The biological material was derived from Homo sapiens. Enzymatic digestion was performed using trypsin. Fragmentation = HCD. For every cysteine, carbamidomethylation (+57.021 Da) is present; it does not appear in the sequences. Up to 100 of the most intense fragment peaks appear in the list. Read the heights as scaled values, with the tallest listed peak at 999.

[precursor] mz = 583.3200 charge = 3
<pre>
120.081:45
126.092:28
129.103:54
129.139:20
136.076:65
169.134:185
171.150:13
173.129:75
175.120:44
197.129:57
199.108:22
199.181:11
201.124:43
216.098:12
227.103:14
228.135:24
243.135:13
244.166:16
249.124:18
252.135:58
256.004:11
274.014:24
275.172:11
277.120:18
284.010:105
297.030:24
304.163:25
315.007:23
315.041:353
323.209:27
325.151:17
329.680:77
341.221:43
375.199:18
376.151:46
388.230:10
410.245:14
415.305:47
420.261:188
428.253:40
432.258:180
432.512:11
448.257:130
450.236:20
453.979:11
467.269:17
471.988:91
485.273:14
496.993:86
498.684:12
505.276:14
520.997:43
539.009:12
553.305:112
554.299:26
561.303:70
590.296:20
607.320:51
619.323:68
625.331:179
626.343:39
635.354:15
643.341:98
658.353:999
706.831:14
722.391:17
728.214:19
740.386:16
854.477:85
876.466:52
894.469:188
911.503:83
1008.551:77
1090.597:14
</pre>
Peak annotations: y1+ +R = 175.120, y4+ +GSI = 432.258, y5+ +E = 561.303, y6+ +P = 658.353, y6++ = 329.680, y8+ +PV = 854.477, y9+ +G = 911.503, y10+ +P = 1008.551, y11++ +P = 553.305, b2+ +[+42.0106]-SL = 243.135, b4+ +GK = 428.253, b5+ +G = 485.273, b7+ +SA = 643.341, b10+ +PPG = 894.469, b12+ +PV = 1090.597, b4-H2O+ = 410.245, b6-H2O+ = 554.299, b7-H2O+ = 625.331, b8-H2O+ = 722.391, b10-H2O+ = 876.466, int(PV-CO) = 169.134, int(SI-CO) = 173.129, int(PV) = 197.129, int(PE-CO) = 199.108, int(SI) = 201.124, int(GSA) = 216.098, int(PE) = 227.103, int(PPG) = 252.135, int(PPGPV) = 448.257
Call: [+42.0106]-SLGKGSAPPGPVPEGSIR, near certain
Chemical formula: C76H126N22O25
Matched intensity: 62%
From protein: Glutathione S-transferase omega-1 (GSTO1, P78417)
Organism: Homo sapiens
Neutral mass: 1746.938 Da
Residues whose order the peaks leave open: S1-L2, G3-K4, S6-A7, P11-V12, G15-I17